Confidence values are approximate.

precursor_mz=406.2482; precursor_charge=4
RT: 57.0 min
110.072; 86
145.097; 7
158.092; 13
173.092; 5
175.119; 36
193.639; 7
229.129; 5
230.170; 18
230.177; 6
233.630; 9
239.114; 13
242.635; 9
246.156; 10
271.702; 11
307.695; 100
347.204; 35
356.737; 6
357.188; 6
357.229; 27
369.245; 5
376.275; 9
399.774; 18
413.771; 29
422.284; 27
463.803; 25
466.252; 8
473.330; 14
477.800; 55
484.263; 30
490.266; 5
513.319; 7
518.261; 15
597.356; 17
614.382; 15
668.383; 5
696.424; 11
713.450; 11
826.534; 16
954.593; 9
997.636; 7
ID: [+229.1629]-RLDVLQAIHTAR - confident, 99%
Molecular formula: C68[13C]4H125N22[15N]O19
Calculated monoisotopic mass: 1620.9627 Da
Precursor mass error: +0.6 ppm
Intensity explained: 77%
Bonds covered: 10 of 11
Protein: Peroxisome assembly protein 26 (PEX26, Q7Z412)
Protein positions: 192-203
Species: Homo sapiens
Measured neutral mass: 1620.964 Da
Order taken from the database: L2-D3
Identified fragments:
110.072; 86 (Imm-H)
145.097; 7 (TA-CO internal)
158.092; 13 (y1-NH3)
173.092; 5 (TA internal)
175.119; 36 (y1)
193.639; 7 (b1^2)
229.129; 5 (y2-NH3)
230.170; 18 (whole tag)
230.177; 6 (?)
233.630; 9 (y4-H2O^2)
239.114; 13 (HT internal)
242.635; 9 (y4^2)
246.156; 10 (y2)
271.702; 11 (?)
307.695; 100 (b3^2)
347.204; 35 (y3)
356.737; 6 (?)
357.188; 6 (?)
357.229; 27 (b4^2)
369.245; 5 (?)
376.275; 9 (?)
399.774; 18 (?)
413.771; 29 (b5^2)
422.284; 27 (?)
463.803; 25 (?)
466.252; 8 (y4-H2O)
473.330; 14 (?)
477.800; 55 (b6^2)
484.263; 30 (y4)
490.266; 5 (?)
513.319; 7 (b7^2)
518.261; 15 (?)
597.356; 17 (?)
614.382; 15 (b3)
668.383; 5 (y6)
696.424; 11 (b4-NH3)
713.450; 11 (b4)
826.534; 16 (b5)
954.593; 9 (b6)
997.636; 7 (?)

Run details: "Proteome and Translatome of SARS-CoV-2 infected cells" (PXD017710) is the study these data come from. Derived from Homo sapiens. Conditions of this sample: run type: fraction series; material: cells; fraction: 7. Protease: trypsin. The mass spectrometer used was Q Exactive HF, with HCD as the fragmentation method.